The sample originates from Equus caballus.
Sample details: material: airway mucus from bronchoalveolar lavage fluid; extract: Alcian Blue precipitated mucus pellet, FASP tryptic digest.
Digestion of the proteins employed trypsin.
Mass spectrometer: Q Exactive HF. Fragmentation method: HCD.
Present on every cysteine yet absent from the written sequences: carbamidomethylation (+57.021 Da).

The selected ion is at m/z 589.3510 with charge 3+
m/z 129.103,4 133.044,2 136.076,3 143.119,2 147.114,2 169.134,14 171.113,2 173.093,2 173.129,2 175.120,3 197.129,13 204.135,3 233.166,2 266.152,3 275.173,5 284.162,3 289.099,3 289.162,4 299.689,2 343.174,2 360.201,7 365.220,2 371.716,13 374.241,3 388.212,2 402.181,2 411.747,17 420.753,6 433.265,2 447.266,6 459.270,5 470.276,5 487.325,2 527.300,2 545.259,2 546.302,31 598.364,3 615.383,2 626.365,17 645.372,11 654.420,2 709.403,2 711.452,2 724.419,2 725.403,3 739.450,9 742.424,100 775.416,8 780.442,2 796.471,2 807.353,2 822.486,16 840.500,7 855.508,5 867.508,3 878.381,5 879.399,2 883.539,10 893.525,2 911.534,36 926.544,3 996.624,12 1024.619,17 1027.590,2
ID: VRVN[+0.9840]GVLTALPVSVAGGR
P(correct): 95%
Modified residues: deamidation on N4 | Mass error: +5.7 ppm | Share of listed intensity explained: 84% | Bond coverage: 13 of 17 | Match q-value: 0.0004 | Protein match: Fc gamma binding protein (FCGBP, A0A3Q2I7S8) | Organism: Equus caballus | Precursor neutral mass: 1765.031 Da
Fragment matches:
y1 175.120
y3 289.162
y4 360.201
y5 459.270
y6 546.302
y7 645.372
y8 742.424
y8++ 371.716
y9 855.508
y10 926.544
y11 1027.590
b4 470.276
b5 527.300
b6 626.365
b7 739.450
b8 840.500
b8++ 420.753
b9 911.534
b10 1024.619
b17++ 796.471
y4-NH3 343.174
y8-H2O 724.419
y8-NH3 725.403
b8-H2O 822.486
b8-H2O++ 411.747
b9-H2O 893.525
b9-H2O++ 447.266
a7 711.452
a9 883.539
a10 996.624
internal-VA-CO 143.119
internal-PV-CO 169.134
internal-VA 171.113
internal-TA 173.093
internal-PV 197.129
internal-PVS-H2O 266.152
internal-PVS 284.162